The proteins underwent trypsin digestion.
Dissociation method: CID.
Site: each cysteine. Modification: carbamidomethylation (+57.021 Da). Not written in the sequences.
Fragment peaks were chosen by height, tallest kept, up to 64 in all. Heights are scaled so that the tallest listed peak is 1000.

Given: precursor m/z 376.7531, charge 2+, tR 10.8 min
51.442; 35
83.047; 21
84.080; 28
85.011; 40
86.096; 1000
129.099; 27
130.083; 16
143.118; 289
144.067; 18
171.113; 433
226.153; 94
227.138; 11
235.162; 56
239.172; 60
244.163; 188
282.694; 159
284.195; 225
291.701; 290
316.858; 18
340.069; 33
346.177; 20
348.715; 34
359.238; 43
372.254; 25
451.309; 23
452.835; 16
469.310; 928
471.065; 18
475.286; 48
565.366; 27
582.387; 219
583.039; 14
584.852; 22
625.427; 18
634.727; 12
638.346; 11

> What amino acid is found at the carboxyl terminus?
K (lysine).

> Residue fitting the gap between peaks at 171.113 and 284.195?
Delta = 113.082; match: leucine or isoleucine (L/I) (residue mass 113.084).

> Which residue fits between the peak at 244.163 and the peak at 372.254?
The gap equals 128.091 and corresponds to lysine (K), which has a residue mass of 128.095.

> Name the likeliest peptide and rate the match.
GLLPKPK 90%

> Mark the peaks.
84.080 (imm(K-NH3)) | 86.096 (imm(L/I)) | 143.118 (a2) | 171.113 (b2) | 226.153 (y2-H2O) | 227.138 (y2-NH3) | 235.162 (y4++) | 244.163 (y2) | 284.195 (b3) | 291.701 (y5++) | 372.254 (y3) | 469.310 (y4) | 565.366 (y5-NH3) | 582.387 (y5)

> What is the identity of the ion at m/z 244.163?
m/z 244.163: y2, the last 2 residues (PK), charge 1+.

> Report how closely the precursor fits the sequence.
From the calculated m/z, 376.7551, an error of -5.3 ppm follows.